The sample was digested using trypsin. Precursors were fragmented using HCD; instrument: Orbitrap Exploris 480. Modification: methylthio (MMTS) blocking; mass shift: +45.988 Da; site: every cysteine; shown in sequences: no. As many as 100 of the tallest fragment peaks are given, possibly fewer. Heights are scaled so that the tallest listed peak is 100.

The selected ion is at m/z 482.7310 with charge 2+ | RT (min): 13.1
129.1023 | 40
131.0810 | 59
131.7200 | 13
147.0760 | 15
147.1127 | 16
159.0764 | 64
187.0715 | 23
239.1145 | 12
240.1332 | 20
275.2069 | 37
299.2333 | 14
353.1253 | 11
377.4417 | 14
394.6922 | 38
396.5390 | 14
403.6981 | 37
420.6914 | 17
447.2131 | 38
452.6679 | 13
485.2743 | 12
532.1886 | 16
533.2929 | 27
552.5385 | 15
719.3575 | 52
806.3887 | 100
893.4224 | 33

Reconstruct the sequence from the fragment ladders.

Precursor neutral mass is 963.447 Da (m/z 482.7310, charge state 2+).

Series: y; read from: C-terminus; start: water plus a proton (19.018):
y1 147.1127: +128.0949 = K
y2 275.2069: +128.0942 = K
y4 533.2929: +258.0860 = perhaps E + E
y(n) 719.3575: +186.0646 = a gap that could be W, or A + D, or E + G
y(n) 806.3887: +87.0312 = S
y(n) 893.4224: +87.0337 = S
Going from the last y ion to the whole peptide (MH+): 71.03 = A

Reading, N- to C-terminus: ASS(186.0646 Da)(258.0860 Da)KK (unresolved stretches are given as masses).

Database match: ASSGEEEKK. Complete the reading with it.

GE accounts for the 186.0646 gap (calc. 186.064).
EE accounts for the 258.0860 gap (calc. 258.085).
Whole peptide: calculated 963.451 Da, measured 963.447.

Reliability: 99%
What each peak is: 806.39 = y(7), 159.08 = b(2), 131.08 = a(2), 719.36 = y(6), 129.10 = y(1)-H2O, 447.21 = y(8)(2+), 394.69 = y(7)-H2O(2+), 275.21 = y(2), 403.70 = y(7)(2+), 893.42 = y(8), 533.29 = y(4), 187.07 = int GE, 147.11 = y(1)